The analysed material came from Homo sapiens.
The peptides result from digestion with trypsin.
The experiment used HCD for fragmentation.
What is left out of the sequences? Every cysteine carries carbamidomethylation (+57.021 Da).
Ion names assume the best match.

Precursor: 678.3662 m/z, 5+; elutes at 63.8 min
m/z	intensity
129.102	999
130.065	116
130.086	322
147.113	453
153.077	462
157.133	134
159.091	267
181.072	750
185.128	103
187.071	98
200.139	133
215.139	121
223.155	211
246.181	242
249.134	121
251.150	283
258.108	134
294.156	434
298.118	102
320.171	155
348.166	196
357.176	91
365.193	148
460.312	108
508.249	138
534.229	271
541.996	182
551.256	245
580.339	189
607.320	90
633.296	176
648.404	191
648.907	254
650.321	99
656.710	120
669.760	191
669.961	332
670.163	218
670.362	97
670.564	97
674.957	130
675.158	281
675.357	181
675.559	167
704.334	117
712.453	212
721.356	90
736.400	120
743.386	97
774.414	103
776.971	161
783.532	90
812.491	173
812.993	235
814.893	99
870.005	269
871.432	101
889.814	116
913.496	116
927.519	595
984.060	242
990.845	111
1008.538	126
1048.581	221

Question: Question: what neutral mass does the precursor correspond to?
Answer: 3386.795 Da, obtained as 5 × (m/z − 1.00728).

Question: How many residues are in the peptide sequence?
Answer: 29 amino acid residues.

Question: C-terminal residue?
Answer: Residue: lysine (K).

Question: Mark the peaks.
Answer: y1-H2O at 129.10, b1 at 181.07, y16 2+ at 927.52, a1 at 153.08, y1 at 147.11, b2 at 294.16, y1-NH3 at 130.09, prec-NH3 5+ isotope at 675.16, y15 2+ at 870.01, Imm-W at 159.09, y11 2+ isotope at 648.91, b5 at 551.26, y2 at 246.18, y17 2+ at 984.06, y14 2+ isotope at 812.99, y18 2+ at 1048.58, y12 2+ at 712.45, y11 2+ at 648.40, y15 3+ at 580.34, y14 3+ at 542.00, prec-NH3 5+ 2nd isotope at 675.36, y14 2+ at 812.49, prec-NH3 5+ 3rd isotope at 675.56, y13 2+ at 776.97, b3 at 365.19, int(LA-CO) at 157.13, int(QE) at 258.11, int(AK) at 200.14, prec-NH3 5+ at 674.96, y26 3+ at 1008.54, int(LT) at 215.14, y23 3+ at 913.50, y22 3+ at 889.81, y4 at 460.31, int(LA) at 185.13, b6 at 650.32, int(GE) at 187.07, int(AGEV) at 357.18, y7 at 783.53, b7 at 721.36

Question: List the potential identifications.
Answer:
1. (+43.01)-HLAGEVAKEWQELDDAEKVQREPLLTLVK | 99%

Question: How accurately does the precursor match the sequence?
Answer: The mass error is +3.3 ppm, as the calculated m/z is 678.3640.

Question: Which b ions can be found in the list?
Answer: b1, b2, b3, b5, b6 and b7.

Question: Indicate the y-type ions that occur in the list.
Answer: y1, y2, y4, y7, y11, y12, y13, y14, y15, y16, y17, y18, y22, y23 and y26.

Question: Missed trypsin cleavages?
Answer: The chain stayed uncut after K8, K18 and R21, which makes 3.